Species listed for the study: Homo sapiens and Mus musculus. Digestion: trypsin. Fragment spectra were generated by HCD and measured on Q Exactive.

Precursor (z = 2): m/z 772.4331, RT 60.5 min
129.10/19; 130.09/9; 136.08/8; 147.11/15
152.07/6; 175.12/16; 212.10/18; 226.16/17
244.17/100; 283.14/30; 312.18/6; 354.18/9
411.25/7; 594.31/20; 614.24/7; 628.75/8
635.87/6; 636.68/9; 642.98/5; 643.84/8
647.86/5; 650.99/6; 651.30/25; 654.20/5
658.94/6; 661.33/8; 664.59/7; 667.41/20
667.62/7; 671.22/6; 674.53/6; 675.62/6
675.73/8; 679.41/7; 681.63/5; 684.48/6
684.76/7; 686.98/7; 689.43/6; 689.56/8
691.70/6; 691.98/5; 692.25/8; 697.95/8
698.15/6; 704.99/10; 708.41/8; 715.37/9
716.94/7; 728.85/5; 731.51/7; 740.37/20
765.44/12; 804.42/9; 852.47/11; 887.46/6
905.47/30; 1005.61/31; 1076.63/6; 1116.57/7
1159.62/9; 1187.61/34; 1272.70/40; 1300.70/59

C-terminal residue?
That is lysine (K).

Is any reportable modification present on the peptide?
Yes, report deamidation on Q1.

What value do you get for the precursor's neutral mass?
Result 1542.852 Da; calc: (m/z − 1.00728) × 2.

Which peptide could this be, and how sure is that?
1) Q(deam)RYEILTPNAIPK [90%]

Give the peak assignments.
147.11 = y1; 244.17 = y2; 804.42 = b6; 905.47 = b7; 1116.57 = b9; 1187.61 = b10; 594.31 = b10++; 1300.70 = b11; 129.10 = y1-H2O; 130.09 = y1-NH3; 226.16 = y2-H2O; 887.46 = b7-H2O; 1272.70 = a11; 283.14 = internal-PNA; 136.08 = Imm-Y

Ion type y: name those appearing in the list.
y1 and y2.

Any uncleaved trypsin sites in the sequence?
No cut occurred after R2, so the count is 1.

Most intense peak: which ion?
Peak m/z 244.17 -> y2: the last 2 residues (PK), charge 1+.